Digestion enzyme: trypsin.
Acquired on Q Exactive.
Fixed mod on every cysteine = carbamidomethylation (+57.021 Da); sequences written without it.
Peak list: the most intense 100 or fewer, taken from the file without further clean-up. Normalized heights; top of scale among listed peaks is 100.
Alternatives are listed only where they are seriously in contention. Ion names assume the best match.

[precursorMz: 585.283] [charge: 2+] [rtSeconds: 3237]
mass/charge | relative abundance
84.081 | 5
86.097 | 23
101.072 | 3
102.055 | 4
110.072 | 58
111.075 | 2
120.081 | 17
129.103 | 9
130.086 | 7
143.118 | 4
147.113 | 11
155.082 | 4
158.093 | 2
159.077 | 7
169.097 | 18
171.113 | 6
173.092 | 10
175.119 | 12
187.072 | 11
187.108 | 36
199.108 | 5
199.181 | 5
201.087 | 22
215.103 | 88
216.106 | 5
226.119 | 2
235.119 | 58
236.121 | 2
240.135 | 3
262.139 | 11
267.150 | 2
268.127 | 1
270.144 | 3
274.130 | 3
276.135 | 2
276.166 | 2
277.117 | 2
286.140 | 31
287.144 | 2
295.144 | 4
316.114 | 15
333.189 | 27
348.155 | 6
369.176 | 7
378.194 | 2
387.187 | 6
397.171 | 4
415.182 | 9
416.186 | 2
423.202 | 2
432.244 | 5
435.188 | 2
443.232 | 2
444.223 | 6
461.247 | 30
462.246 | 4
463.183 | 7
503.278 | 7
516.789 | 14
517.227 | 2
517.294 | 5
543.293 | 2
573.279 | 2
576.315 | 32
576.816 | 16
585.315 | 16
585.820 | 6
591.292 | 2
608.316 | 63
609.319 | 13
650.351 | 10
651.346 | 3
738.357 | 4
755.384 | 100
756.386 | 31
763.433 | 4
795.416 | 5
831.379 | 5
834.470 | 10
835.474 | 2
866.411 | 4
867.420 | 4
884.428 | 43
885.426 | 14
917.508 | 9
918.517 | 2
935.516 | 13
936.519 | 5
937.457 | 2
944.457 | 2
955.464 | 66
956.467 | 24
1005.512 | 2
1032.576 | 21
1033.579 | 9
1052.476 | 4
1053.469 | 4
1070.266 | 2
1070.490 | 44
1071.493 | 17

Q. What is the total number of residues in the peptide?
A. It contains 10 residues.

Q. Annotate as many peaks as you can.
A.
mz,ion
175.119,y1
276.166,y2
333.189,y3
461.247,y4
608.316,y5
755.384,y6
378.194,y6++
884.428,y7
955.464,y8
1070.490,y9
215.103,b2
286.140,b3
415.182,b4
158.093,y1-NH3
443.232,y4-H2O
444.223,y4-NH3
591.292,y5-NH3
738.357,y6-NH3
866.411,y7-H2O
937.457,y8-H2O
1052.476,y9-H2O
268.127,b3-H2O
397.171,b4-H2O
187.108,a2
387.187,a4
159.077,int GT
173.092,int AE-CO
187.072,int DA
201.087,int AE
267.150,int FF-CO
276.135,int FQ
277.117,int EF
295.144,int FF
316.114,int DAE
348.155,int AEF
423.202,int FFQ
463.183,int DAEF
101.072,imm(Q)
102.055,imm(E)
120.081,imm(F)
216.106,b2 iso1
287.144,b3 iso1
416.186,b4 iso1
462.246,y4 iso1
609.319,y5 iso1
756.386,y6 iso1
867.420,y7-H2O iso1
885.426,y7 iso1
956.467,y8 iso1
1071.493,y9 iso1

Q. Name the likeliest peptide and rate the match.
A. VDAEFFQGTR [confident]
Apparently also in the isolation window: HPTAIFAGLDK, charge 2, m/z 585.32; its peaks: y1 147.113, b2 235.119, y2 262.139, y4 432.244, y6 650.351, y7 763.433, b8 795.416, y8 834.470, y9 935.516, y10 1032.576